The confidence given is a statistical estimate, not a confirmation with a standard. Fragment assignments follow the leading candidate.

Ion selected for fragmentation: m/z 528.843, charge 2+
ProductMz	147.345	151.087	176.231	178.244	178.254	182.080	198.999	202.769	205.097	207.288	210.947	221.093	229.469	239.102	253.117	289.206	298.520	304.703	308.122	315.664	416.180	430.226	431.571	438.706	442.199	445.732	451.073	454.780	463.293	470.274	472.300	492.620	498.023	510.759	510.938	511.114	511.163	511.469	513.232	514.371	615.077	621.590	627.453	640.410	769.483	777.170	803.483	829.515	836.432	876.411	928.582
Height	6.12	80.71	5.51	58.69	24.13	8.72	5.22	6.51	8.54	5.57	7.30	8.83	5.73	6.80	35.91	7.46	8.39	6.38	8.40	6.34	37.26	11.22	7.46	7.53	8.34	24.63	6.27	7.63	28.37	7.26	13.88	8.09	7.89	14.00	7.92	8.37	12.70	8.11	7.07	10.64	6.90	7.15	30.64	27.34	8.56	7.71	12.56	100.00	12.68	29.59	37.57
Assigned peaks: y4 = 514.371 | y5 +I = 627.453 | y7 +SD = 829.515 | y8 +V = 928.582 | b4 = 430.226 | b7 +ILL = 769.483 | b8 2+ +R = 463.293 | b8-NH3 2+ = 454.780
Matches:
1. KVSDILLRL, high
Modified residues: none
Calculated mass: 1055.6703 Da
Matched intensity: 28%
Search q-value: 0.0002
Protein: E3 ubiquitin-protein ligase DZIP3 (DZIP3, Q86Y13)
Protein positions: 532-540
Organism: Homo sapiens
Precursor neutral mass: 1055.671 Da

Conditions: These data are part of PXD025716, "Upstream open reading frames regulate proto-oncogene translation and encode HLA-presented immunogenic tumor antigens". The material is from Homo sapiens. Sample conditions: material: CD34-enriched hematopoietic progenitor cells from mobilized blood; clinical group: benign (no hematological malignancy); extract: HLA class I peptides (W6/32 immunoaffinity); method: nano-LC-MS/MS, Orbitrap Fusion Lumos, CID, positive. These are peptides measured without any protease digest. Fragmentation = CID.